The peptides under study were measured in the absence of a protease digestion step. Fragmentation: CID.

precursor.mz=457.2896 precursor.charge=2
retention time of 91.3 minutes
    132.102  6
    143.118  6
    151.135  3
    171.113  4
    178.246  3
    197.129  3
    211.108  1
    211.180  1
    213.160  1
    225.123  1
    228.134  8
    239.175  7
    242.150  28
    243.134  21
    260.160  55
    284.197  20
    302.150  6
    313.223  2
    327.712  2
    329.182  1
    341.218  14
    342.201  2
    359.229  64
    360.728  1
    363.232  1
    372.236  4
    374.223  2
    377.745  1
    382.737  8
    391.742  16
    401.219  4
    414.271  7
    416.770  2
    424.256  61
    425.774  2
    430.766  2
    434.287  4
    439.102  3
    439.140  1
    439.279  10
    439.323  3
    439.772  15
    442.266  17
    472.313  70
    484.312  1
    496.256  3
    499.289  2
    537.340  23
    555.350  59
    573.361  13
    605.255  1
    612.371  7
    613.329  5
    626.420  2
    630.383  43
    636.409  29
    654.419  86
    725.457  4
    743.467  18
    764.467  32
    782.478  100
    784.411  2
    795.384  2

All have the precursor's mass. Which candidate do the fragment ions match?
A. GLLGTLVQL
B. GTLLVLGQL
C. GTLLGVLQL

A

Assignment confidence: 0.99
Assigned peaks: y1 132.102, y2 260.160, y3 359.229, y4 472.313, y5 573.361, y6 630.383, y7 743.467, b2 171.113, b3 284.197, b4 341.218, b5 442.266, b6 555.350, b7 654.419, b8 782.478, y2-H2O 242.150, y2-NH3 243.134, y3-NH3 342.201, y6-H2O 612.371, y7-H2O 725.457, b5-H2O 424.256, b6-H2O 537.340, b7-H2O 636.409, b8-H2O 764.467, a2 143.118, a4 313.223, a5 414.271, a7 626.420, LV internal 213.160, VQ internal 228.134